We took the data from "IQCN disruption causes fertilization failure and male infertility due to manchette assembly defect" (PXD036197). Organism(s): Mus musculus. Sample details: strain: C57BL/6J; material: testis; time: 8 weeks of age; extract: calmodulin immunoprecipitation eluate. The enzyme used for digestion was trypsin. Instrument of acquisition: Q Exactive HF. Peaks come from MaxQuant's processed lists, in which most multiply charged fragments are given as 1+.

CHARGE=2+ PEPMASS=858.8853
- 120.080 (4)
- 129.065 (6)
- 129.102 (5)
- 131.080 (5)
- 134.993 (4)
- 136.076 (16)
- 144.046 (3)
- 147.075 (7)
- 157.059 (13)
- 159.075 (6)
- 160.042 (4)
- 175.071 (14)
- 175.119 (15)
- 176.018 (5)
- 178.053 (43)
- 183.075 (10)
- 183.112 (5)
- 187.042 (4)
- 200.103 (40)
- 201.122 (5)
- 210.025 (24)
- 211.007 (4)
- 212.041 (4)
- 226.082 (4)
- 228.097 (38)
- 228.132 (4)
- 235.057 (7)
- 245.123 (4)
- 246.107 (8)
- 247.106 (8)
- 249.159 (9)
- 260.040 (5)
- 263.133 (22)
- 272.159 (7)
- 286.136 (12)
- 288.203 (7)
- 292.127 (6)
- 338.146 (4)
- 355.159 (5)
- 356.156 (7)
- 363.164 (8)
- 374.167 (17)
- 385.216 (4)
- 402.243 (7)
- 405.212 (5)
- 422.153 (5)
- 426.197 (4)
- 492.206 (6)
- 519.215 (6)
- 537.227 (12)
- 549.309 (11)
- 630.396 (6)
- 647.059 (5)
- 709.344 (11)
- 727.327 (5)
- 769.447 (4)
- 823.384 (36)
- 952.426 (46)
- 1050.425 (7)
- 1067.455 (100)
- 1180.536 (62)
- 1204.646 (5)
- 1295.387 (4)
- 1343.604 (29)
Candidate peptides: {"SSAQYIDENC(+57.02)FNLR": 0.99}
Elemental formula: C72H109N21O26S; Cleavages seen: 12 of 13; Species: Mus musculus; Observed mass: 1715.756 Da
Peak assignments:
| m/z | ion |
|---|---|
| 175.119 | y1 |
| 288.203 | y2 |
| 402.243 | y3 |
| 549.309 | y4 |
| 709.344 | y5 |
| 823.384 | y6 |
| 952.426 | y7 |
| 1067.455 | y8 |
| 1180.536 | y9 |
| 1343.604 | y10 |
| 175.071 | b2 |
| 246.107 | b3 |
| 374.167 | b4 |
| 537.227 | b5 |
| 385.216 | y3-NH3 |
| 1050.425 | y8-NH3 |
| 727.327 | y11-H2O²⁺ |
| 157.059 | b2-H2O |
| 228.097 | b3-H2O |
| 356.156 | b4-H2O |
| 519.215 | b5-H2O |
| 147.075 | a2 |
| 131.080 | internal-SA-CO |
| 159.075 | internal-SA |
| 200.103 | internal-AQ |
| 228.132 | internal-NL |
| 292.127 | internal-QY |
| 363.164 | internal-AQY |
| 405.212 | internal-QYI |
| 120.080 | Imm-F |
| 136.076 | Imm-Y |